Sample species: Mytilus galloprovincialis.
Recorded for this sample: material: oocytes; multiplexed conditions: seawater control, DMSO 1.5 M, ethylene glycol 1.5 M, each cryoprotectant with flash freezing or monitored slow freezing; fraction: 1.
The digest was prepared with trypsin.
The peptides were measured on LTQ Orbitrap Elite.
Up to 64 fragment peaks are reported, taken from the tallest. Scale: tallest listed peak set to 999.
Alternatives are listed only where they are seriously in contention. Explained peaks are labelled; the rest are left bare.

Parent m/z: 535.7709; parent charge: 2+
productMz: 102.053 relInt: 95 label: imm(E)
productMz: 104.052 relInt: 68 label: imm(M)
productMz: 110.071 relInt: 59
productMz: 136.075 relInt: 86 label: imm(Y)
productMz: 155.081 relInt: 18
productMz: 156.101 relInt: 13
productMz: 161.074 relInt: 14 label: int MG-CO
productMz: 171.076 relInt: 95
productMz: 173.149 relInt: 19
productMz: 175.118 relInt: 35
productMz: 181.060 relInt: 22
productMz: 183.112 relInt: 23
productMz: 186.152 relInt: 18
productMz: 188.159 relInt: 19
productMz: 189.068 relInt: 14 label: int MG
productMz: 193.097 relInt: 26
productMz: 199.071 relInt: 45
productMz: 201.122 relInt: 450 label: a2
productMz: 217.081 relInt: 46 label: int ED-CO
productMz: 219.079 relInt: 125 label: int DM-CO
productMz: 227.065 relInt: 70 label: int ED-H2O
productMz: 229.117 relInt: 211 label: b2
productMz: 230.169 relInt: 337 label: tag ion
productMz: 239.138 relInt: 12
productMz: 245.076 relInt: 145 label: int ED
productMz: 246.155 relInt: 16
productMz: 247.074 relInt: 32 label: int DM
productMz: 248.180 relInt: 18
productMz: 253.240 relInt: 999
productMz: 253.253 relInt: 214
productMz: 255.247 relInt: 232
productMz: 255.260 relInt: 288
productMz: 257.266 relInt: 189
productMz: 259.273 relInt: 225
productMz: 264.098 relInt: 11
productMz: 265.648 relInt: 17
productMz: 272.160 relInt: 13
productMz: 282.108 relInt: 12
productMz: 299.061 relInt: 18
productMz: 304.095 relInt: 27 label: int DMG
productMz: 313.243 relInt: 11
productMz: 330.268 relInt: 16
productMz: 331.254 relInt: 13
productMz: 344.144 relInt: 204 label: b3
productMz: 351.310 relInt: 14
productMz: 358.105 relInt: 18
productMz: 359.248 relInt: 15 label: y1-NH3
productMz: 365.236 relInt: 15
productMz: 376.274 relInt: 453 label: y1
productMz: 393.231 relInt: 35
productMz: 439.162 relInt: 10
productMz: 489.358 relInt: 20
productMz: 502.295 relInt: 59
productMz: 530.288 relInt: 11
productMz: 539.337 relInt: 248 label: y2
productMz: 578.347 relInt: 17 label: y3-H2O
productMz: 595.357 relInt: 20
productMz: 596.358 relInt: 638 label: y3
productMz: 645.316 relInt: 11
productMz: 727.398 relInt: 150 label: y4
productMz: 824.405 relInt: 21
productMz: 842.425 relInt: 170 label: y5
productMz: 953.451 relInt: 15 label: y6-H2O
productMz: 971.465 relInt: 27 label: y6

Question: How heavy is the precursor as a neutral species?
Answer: 1069.527 Da [(m/z − 1.00728) × 2].

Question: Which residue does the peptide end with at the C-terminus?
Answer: It is lysine (K).

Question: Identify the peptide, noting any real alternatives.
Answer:
1. VEDMGYK[+229.1629] - 99%

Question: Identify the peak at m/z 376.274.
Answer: You are looking at y1 at m/z 376.274, which corresponds to the last residue (K), charge 1+.

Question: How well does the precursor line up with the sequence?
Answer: By calculation the m/z is 535.7731, which means an error of -4.1 ppm.

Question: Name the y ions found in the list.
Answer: y1, y2, y3, y4, y5 and y6.